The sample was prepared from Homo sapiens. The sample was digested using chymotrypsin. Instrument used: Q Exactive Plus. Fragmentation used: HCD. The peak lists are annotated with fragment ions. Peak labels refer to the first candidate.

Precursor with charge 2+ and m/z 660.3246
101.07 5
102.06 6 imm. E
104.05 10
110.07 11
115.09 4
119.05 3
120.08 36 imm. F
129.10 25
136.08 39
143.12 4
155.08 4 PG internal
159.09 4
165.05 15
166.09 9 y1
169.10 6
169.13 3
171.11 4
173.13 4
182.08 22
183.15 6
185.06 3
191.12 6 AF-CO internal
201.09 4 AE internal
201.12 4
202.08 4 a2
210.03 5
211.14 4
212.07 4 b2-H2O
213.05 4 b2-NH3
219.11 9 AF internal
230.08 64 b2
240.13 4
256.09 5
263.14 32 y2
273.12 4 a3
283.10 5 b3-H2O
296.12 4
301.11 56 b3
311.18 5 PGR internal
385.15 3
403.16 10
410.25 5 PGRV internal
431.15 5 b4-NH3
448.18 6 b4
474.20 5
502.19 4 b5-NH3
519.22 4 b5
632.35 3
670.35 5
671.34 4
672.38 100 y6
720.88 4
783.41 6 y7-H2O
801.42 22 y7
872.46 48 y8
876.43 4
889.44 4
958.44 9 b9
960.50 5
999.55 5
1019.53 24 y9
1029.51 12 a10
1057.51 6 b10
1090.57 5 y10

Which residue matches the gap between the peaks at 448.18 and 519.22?
The peaks are 71.04 apart, matching alanine (A) with residue mass 71.04.

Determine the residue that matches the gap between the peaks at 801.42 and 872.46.
The two peaks differ by 71.04; this matches alanine (A), residue mass 71.04.

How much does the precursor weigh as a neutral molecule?
1318.635 Da, which is the difference m/z − 1.00728 multiplied by 2.

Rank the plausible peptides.
DNAFAEPGRVPF
Match confidence: 0.99

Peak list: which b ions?
b2, b3, b4, b5, b9 and b10.

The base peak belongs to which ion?
The signal at m/z 672.38 is annotated y6: the last 6 residues (PGRVPF), charge 1+.

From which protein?
Signal transducer and activator of transcription 5A (STAT5A, P42229), residues 485 to 496; it is shared, with other genes numbering 1.